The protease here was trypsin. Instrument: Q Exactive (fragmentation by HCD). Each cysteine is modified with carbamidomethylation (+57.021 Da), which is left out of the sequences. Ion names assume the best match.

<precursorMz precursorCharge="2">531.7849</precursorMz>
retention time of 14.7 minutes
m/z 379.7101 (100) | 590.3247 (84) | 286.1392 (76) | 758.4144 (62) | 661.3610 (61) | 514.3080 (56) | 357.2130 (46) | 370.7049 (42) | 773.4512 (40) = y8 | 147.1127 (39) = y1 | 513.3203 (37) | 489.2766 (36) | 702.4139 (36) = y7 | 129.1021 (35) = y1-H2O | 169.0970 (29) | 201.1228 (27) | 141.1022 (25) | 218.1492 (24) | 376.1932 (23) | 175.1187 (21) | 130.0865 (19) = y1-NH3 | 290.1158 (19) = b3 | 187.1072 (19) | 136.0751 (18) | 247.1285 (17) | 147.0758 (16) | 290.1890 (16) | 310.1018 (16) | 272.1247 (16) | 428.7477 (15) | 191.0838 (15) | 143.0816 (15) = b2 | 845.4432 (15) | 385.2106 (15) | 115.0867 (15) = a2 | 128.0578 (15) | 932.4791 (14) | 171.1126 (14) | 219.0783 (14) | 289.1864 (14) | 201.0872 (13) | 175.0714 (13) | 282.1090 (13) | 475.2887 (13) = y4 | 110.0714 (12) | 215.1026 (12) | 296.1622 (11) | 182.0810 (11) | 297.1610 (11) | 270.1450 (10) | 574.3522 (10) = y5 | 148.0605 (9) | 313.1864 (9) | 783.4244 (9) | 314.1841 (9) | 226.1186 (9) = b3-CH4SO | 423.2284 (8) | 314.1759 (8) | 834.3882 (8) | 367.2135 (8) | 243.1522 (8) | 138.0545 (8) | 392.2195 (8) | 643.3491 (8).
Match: AAM[+15.9949]AGAVNTLK (prob. 90%)
Modifications: oxidation on M3
Molecular formula: C44H79N13O15S
Calculated monoisotopic mass: 1061.5539 Da
Mass error: +1.2 ppm
Intensity explained: 17%
Bonds covered: 6 of 10
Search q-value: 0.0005
Observed mass: 1061.555 Da
Order taken from the database: G5-A6, N8-L10